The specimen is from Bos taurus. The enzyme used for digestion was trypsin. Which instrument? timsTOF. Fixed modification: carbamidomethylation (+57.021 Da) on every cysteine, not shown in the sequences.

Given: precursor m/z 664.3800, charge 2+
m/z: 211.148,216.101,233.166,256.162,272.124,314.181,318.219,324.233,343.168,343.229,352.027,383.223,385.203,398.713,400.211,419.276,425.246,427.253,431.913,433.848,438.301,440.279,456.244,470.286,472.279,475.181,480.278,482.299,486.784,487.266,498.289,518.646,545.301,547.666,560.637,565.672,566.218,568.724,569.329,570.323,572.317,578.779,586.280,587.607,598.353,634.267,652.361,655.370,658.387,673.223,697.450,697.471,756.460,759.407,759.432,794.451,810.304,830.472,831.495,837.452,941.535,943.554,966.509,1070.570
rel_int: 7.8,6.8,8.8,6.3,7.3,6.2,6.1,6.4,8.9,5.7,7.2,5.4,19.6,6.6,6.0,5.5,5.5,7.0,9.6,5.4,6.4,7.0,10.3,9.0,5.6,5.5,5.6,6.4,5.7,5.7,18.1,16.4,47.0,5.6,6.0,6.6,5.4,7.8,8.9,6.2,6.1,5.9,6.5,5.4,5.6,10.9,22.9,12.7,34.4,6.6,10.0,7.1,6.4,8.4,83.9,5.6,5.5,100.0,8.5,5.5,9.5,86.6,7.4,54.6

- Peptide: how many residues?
  The peptide has 13 residues.

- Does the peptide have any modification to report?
  No reportable modification.

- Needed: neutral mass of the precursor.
  1326.745 Da, obtained as 2 × (m/z − 1.00728).

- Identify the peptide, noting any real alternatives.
  LAAELATLGALER
ID confidence: 99%

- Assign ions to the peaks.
  b3 = 256.162, int AAE = 272.124, b4 = 385.203, y3-NH3 = 400.211, y9^2 = 472.279, b5-H2O = 480.278, b5 = 498.289, y5 = 545.301, b6 = 569.329, y11^2 = 572.317, b7-H2O = 652.361, parent-H2O^2 = 655.370, y6 = 658.387, y7 = 759.432, y8 = 830.472, y9 = 943.554

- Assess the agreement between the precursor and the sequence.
  The mass error is -4.0 ppm, as the calculated m/z is 664.3826.

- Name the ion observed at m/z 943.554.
  The peak at m/z 943.554 is the ion y9, which here means the last 9 residues (LATLGALER), charge 1+.